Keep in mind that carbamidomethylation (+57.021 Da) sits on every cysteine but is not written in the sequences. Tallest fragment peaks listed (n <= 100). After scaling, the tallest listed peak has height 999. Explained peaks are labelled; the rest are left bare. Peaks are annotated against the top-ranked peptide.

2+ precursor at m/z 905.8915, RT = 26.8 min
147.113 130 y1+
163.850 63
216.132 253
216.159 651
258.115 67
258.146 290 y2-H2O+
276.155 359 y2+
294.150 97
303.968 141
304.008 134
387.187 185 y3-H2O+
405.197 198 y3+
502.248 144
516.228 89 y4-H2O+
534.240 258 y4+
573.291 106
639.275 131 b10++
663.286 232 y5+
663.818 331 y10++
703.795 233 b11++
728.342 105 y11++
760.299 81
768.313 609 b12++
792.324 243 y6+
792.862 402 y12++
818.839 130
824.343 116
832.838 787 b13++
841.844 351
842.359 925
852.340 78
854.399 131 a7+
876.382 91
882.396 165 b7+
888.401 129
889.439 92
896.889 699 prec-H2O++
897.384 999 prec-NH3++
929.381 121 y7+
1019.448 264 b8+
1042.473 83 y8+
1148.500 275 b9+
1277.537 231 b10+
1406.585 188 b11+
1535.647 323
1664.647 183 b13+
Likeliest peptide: (pyro)-QDEEQRLHEEEEEK [confident, 99%]
Chemical formula: C73H111N21O33
Monoisotopic mass: 1809.7653 Da
Precursor error: +1.7 ppm
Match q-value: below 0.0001
Species: Bos taurus
Neutral mass: 1809.768 Da

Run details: The sample under study is from Bos taurus. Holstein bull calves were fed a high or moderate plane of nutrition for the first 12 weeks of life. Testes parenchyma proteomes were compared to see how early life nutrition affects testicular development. The sample: material: testes parenchyma. Cleavage enzyme: trypsin. Instrument: Q Exactive, HCD.